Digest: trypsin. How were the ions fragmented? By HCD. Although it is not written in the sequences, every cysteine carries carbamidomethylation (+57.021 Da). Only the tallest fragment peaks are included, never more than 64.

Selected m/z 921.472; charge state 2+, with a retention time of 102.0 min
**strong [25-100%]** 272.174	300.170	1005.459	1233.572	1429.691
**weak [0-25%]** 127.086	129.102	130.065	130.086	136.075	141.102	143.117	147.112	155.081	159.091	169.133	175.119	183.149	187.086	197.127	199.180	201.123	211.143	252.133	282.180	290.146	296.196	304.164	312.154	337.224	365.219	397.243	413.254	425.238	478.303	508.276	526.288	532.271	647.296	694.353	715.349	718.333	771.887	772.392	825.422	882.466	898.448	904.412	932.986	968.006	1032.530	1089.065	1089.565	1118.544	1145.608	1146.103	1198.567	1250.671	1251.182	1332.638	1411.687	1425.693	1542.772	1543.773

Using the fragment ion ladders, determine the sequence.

Precursor m/z 921.472, charge 2+, neutral mass 1840.929 Da.

Series: y; read from: C-terminus; start: water plus a proton (19.018):
y1 175.119: +156.101 = R
y2 290.146: +115.027 = D
y4 532.271: +242.125 = a gap that fits E + L/I, or K + N (order open)
y5 647.296: +115.025 = D
y6 718.333: +71.037 = A
y7 904.412: +186.079 = W
y8 1005.459: +101.047 = T
y9 1118.544: +113.085 = L/I
y10 1233.572: +115.028 = a mass that would fit D
y11 1332.638: +99.066 = V
y12 1429.691: +97.053 = P
y13 1542.772: +113.081 = L/I
Delta (MH+ - last y): 299.16 = a gap that fits L/I + W (order open)

Reading the b ions from the N-terminus, with a proton (1.007) as the start:
b2 300.170: +299.163 = a gap that fits L/I + W (order open)
b3 413.254: +113.084 = L/I

Partial sequence: {299.163}LPV{115.028}LTWAD{242.125}DR. Each L may be isoleucine.

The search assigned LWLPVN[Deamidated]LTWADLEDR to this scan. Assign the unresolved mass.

299.163: LW, 299.163 by calculation
115.028: N[Deamidated], 115.027 by calculation
242.125: LE, 242.127 by calculation
Peptide mass: 1840.936 Da (calculated).

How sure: 99%
Marked peaks: {"W immonium": 159.091, "int PV-CO": 169.133, "y1": 175.119, "int LP-CO": 183.149, "int PV": 197.127, "int LP": 211.143, "a2": 272.174, "y2": 290.146, "b2": 300.170, "int PVN[Deamidated]": 312.154, "b3": 413.254, "int LPVN[Deamidated]": 425.238, "int PVN[Deamidated]LT": 526.288, "y4": 532.271, "y5": 647.296, "y12²⁺": 715.349, "y6": 718.333, "y13²⁺": 771.887, "y13²⁺+i": 772.392, "y7": 904.412, "y8": 1005.459, "y9": 1118.544, "y10": 1233.572, "y11": 1332.638, "y12-H2O": 1411.687, "y12": 1429.691, "y13": 1542.772, "y13+i": 1543.773}